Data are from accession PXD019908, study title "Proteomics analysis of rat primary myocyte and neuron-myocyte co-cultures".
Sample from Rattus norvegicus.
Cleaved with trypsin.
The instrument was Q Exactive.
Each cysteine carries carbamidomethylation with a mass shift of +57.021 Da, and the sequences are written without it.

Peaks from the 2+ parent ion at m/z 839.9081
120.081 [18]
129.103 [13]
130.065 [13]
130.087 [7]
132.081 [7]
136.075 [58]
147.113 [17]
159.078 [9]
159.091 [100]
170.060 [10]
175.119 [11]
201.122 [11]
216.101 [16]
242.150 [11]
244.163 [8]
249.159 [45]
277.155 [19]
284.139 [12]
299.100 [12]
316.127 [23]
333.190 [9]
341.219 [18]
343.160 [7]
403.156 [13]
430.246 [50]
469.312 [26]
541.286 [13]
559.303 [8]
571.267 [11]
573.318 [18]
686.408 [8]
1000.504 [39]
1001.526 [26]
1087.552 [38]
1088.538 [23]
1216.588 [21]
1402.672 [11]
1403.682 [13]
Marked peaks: 147.11: y1+, 333.19: y2+, 430.25: y3+, 1000.50: y9+, 1087.55: y10+, 1216.59: y11+, 1402.67: y12+, 277.16: b2+, 129.10: y1-H2O+, 130.09: y1-NH3+, 541.29: y4-H2O+, 249.16: a2+, 159.08: internal SA, 284.14: internal PW, 316.13: internal WE, 343.16: internal PSSA, 136.08: imm Y, 159.09: imm W, 1403.68: y12+ iso1
Plausible peptides:
- YLWESPSSAVEPWK: 0.99
Precursor mass error: -1.3 ppm | Explained intensity: 65% | Bonds covered: 7 of 13 | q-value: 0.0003 | Observed mass: 1677.802 Da | Order not shown by the fragments: Y1-L2, P6-E11